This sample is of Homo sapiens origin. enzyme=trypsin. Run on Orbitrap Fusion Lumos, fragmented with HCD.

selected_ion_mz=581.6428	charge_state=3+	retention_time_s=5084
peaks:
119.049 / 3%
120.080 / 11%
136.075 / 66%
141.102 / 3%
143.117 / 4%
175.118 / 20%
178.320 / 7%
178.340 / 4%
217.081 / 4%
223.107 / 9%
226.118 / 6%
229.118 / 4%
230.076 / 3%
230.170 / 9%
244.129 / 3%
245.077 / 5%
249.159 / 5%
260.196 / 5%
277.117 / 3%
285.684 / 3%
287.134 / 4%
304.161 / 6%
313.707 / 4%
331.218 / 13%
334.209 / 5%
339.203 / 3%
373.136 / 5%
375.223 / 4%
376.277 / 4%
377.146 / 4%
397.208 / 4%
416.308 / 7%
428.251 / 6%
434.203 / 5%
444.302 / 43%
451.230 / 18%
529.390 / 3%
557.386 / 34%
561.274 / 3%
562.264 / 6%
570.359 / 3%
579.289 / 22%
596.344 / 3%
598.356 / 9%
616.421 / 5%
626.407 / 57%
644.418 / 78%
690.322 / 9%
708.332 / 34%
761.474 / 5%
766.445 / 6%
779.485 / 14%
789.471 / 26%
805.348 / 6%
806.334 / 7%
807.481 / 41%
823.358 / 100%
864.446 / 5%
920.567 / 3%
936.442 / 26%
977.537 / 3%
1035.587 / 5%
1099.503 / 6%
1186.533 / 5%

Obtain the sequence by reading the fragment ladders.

The precursor at m/z 581.6428 with charge 3+ has a neutral mass of 1741.907 Da.

The y ladder begins at 19.018 (water plus a proton) and is read from the C-terminus:
y1 175.118: +156.100 = R
y2 304.161: +129.043 = E
y3 451.230: +147.069 = F
y4 579.289: +128.059 = Q
y5 708.332: +129.043 = E
y6 823.358: +115.026 = D
y7 936.442: +113.084 = L/I
y8 1099.503: +163.061 = Y
y9 1186.533: +87.030 = S
Spacing between the final y ion and MH+: 556.38 = residues left unassigned

For the b series, read from the N-terminus and start from a proton (1.007):
b1 331.218: +330.211 = T with the terminal +229.16
b2 444.302: +113.084 = L/I
b3 557.386: +113.084 = L/I
b4 644.418: +87.032 = S
b5 807.481: +163.063 = Y
b6 920.567: +113.086 = L/I
b7 1035.587: +115.020 = D

Sequence matched: [TMT6plex]-TIISYIDEQFER (theoretical mass 1741.909 Da). The ladders do not distinguish L from I.

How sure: 99%
Fragment assignments: 120.080 F immonium | 136.075 Y immonium | 175.118 y1 | 217.081 DE-CO internal | 226.118 y3++ | 229.118 ID internal | 230.170 whole tag | 245.077 DE internal | 277.117 FE internal | 287.134 y2-NH3 | 304.161 y2 | 331.218 b1 | 373.136 DEQ internal | 416.308 a2 | 434.203 y3-NH3 | 444.302 b2 | 451.230 y3 | 529.390 a3 | 557.386 b3 | 561.274 y4-H2O | 562.264 y4-NH3 | 579.289 y4 | 616.421 a4 | 626.407 b4-H2O | 644.418 b4 | 690.322 y5-H2O | 708.332 y5 | 779.485 a5 | 789.471 b5-H2O | 805.348 y6-H2O | 806.334 y6-NH3 | 807.481 b5 | 823.358 y6 | 920.567 b6 | 936.442 y7 | 1035.587 b7 | 1099.503 y8 | 1186.533 y9